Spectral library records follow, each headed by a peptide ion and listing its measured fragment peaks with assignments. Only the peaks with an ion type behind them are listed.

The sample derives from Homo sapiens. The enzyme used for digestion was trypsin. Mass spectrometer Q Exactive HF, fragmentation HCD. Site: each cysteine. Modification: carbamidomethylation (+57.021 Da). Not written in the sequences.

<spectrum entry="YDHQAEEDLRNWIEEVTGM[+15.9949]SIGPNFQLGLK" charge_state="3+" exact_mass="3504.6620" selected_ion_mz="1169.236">
<Mz>973.546 964.926 916.525 1478.773 1173.664 1014.459 416.153 1414.761 1377.721 544.213 1086.636 988.362 317.219 900.401 1313.724 1065.483 1258.561 430.302 615.251 1056.479 779.339 835.881 1481.752 1064.986 1670.766 1163.560 398.146 1201.531 744.290 1093.497 266.125 1167.019 2027.914 1928.865 1799.804 1320.701 558.360 1210.536 1055.962 1578.837 1449.742 1835.948 705.430 1005.954 1084.485 1545.772 1577.832 955.921</Mz>
<h>100 44 32 30 30 25 25 25 24 23 21 20 18 18 17 17 15 15 14 14 14 13 13 11 11 10 9 9 9 9 8 8 8 8 8 8 7 7 7 7 7 7 7 7 7 6 6 6</h>
<assignment>"y9" "b15^2+" "y8" "y14" "y11" "b16^2+" "b3" "y14-64" "y13" "b4" "y10" "b8" "y3" "b14^2+" "y13-64" "b17^2+ iso1" "b21-17^2+" "y4" "b5" "b17-17^2+" "b12^2+" "b13^2+" "y26^2+" "b17^2+" "b13" "precursor-17^3+" "b3-18" "b20-18^2+" "b6" "b18^2+" "internal HQ" "b19^2+" "b16" "b15" "b14" "y12" "y5" "b20^2+" "b17-18^2+" "y15 iso1" "y26-64^2+" "y17" "y6" "b16-17^2+" "b18-18^2+" "y27^2+" "y15" "b15-18^2+"</assignment>
</spectrum>
Certainty: very high

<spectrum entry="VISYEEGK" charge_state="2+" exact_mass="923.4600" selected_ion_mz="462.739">
<Mz>185.165 86.097 72.081 712.315 129.102 84.081 204.135 213.160 333.178 147.113 315.167 136.076 825.398 223.108 251.102 625.283 130.087 84.045 102.055 186.124 380.144 201.123 259.092 509.189 694.308</Mz>
<h>100 100 79 71 29 28 20 19 15 14 13 10 9 9 8 8 8 8 6 6 6 4 4 3 3</h>
<assignment>"a2" "imm(L/I)" "imm(V)" "y6" "y1-18" "imm(K-17)" "y2" "b2" "y3" "y1" "y3-18" "imm(Y)" "y7" "internal SY-28" "internal SY" "y5" "y1-17" "imm(E-18)" "imm(E)" "y2-18" "internal SYE" "internal IS" "internal EE" "internal SYEE" "y6-18"</assignment>
</spectrum>
Certainty: very high